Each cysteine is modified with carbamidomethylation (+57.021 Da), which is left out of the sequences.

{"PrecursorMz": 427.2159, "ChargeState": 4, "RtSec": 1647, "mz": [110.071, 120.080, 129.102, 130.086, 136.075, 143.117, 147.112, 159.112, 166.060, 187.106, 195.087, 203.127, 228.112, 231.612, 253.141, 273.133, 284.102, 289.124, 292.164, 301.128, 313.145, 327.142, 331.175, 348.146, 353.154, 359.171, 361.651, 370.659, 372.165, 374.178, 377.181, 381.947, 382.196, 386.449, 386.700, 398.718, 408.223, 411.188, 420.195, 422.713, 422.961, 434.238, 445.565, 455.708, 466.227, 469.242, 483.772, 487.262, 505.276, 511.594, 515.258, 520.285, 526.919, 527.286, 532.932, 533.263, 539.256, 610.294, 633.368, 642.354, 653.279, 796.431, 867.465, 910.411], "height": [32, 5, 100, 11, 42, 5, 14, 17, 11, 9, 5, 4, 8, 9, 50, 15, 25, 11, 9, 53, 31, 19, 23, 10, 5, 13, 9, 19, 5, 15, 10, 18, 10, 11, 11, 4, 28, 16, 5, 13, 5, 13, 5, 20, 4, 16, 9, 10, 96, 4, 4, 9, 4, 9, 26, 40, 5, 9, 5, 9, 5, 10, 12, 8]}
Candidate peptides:
1. YHASGHSVAYKPGGFK	very high
Mods: none | Chemical formula: C79H112N22O21 | Theoretical neutral mass: 1704.8372 Da | Precursor error: -1.6 ppm | Source protein: Claudin-18 (CLDN18, P56856) | Organism: Homo sapiens | Neutral mass: 1704.834 Da | Order not shown by the fragments: S4-H6, G13-F15
Fragment assignments: imm(H) at 110.071, imm(F) at 120.080, y1-H2O at 129.102, y1-NH3 at 130.086, imm(Y) at 136.075, y1 at 147.112, internal SV-CO at 159.112, internal SV at 187.106, internal GH at 195.087, y5^2+ at 253.141, a2 at 273.133, internal YK at 292.164, b2 at 301.128, b6^2+ at 327.142, internal HASG at 353.154, internal PGGF at 359.171, b7-H2O^2+ at 361.651, b7^2+ at 370.659, b3 at 372.165, y15^4+ at 386.449, y15^4+ 13C at 386.700, y7^2+ at 398.718, y4 at 408.223, b8-H2O^2+ at 411.188, b8^2+ at 420.195, precursor-H2O^4+ at 422.713, precursor-NH3^4+ at 422.961, y8^2+ at 434.238, y13^3+ at 445.565, b9^2+ at 455.708, y14^3+ at 469.242, y9^2+ at 483.772, y5 at 505.276, y10^2+ at 527.286, y6 at 633.368, b6 at 653.279, y7 at 796.431, y8 at 867.465, b9 at 910.411

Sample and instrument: The sample was taken from Homo sapiens. Spectra were acquired by HCD fragmentation.